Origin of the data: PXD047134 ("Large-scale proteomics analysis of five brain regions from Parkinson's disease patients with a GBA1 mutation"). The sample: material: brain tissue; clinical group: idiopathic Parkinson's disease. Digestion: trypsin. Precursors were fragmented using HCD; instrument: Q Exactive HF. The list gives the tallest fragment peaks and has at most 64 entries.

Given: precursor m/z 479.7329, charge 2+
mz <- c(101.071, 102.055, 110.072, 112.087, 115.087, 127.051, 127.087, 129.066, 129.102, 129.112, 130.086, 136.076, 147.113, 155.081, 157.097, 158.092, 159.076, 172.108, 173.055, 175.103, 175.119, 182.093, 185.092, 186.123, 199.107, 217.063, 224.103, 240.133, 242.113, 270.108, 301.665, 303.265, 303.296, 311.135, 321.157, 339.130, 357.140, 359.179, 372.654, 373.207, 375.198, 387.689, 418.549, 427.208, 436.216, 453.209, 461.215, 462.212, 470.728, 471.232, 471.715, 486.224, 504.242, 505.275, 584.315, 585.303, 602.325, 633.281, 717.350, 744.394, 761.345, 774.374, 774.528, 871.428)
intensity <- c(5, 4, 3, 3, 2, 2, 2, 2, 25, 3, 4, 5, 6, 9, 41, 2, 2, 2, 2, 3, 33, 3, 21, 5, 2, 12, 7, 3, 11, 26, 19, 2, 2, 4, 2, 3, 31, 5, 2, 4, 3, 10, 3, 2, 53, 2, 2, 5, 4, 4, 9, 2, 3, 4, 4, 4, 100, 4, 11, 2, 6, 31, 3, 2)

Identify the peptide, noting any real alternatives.
SPGDPSKDR
Confidence in the match: 0.99
Lower-ranked matches: none close

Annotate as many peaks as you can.
175.119 [y(1)], 505.275 [y(4)], 602.325 [y(5)], 301.665 [y(5)++], 717.350 [y(6)], 359.179 [y(6)++], 774.374 [y(7)], 387.689 [y(7)++], 871.428 [y(8)], 436.216 [y(8)++], 185.092 [b(2)], 242.113 [b(3)], 357.140 [b(4)], 158.092 [y(1)-NH3], 584.315 [y(5)-H2O], 585.303 [y(5)-NH3], 427.208 [y(8)-H2O++], 224.103 [b(3)-H2O], 339.130 [b(4)-H2O], 157.097 [a(2)], 470.728 [precursor-H2O++], 127.087 [internal-PG-CO], 155.081 [internal-PG], 173.055 [internal-GD], 270.108 [internal-PGD], 112.087 [imm. R-NH3], 129.112 [imm. R], 471.232 [precursor-H2O++ iso1]

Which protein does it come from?
Tubulin polymerization-promoting protein (TPPP, O94811), residues 18 to 26.

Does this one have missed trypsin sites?
The count is 1, after K7.

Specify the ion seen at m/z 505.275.
Peak m/z 505.275 -> y(4): the last 4 residues (SKDR), charge 1+.